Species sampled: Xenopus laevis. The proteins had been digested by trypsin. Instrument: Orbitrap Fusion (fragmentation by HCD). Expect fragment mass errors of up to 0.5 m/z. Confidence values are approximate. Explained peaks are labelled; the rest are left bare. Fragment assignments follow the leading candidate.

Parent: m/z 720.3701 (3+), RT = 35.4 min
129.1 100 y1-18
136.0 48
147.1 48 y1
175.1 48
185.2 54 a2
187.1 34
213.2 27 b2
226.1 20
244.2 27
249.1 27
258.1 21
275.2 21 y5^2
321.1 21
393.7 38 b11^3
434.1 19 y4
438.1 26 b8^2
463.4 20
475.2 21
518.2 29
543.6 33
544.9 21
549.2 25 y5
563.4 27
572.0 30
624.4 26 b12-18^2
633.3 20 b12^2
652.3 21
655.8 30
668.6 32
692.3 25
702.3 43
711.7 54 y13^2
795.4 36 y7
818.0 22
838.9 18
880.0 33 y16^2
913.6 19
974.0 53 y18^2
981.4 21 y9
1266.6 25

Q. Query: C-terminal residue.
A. Lysine, written K.

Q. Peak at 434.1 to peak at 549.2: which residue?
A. The step is 115.1; aspartate (D) has residue mass 115.0 and matches it.

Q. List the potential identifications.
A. LVTSHSLHESSSVFVDSVTK (99%)

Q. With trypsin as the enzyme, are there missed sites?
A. Count: 0.

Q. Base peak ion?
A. It is y1-18 at m/z 129.1: the last residue (K), charge 1+ after loss of water.

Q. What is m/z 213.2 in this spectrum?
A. The ion b2 accounts for m/z 213.2: the first 2 residues (LV), charge 1+.